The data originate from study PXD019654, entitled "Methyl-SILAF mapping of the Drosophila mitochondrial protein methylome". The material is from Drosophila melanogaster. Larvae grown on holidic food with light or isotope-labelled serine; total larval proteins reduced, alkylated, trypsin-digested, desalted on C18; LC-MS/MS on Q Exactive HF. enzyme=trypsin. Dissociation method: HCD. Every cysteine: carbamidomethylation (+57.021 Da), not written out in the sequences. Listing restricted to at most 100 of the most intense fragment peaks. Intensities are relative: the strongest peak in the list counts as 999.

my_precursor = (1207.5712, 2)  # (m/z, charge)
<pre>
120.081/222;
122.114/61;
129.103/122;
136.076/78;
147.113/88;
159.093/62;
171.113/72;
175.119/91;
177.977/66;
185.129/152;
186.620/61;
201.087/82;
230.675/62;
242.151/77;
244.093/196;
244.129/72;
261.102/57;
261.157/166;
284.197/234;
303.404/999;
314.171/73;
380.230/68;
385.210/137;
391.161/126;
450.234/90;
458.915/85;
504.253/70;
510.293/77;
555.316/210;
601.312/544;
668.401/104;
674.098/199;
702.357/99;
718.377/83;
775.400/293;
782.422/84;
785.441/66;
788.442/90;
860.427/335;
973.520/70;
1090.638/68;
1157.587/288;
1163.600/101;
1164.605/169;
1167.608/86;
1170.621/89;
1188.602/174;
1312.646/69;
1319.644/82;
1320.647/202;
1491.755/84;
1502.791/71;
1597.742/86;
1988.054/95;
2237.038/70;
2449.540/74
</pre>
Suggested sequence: ENFINEANYMSQIGTTPGWGGK, probability 0.90
Modifications: none
Elemental formula: C106H156N28O35S
Precursor error: +11.2 ppm
Backbone bonds with an ion: 10 of 21
Residues whose order the peaks leave open: E1-N2, I4-Y9, S11-Q12, G14-T15, P17-W19
Assignments:
y(6): 601.31
y(9): 860.43
imm F: 120.08
b(2): 244.09
y(12): 1188.60
y(3): 261.16
b(3): 391.16
y(1)-H2O: 129.10
y(7): 702.36
y(1): 147.11
y(13): 1319.64
imm Y: 136.08
y(3)-NH3: 244.13
y(10): 973.52
imm W: 159.09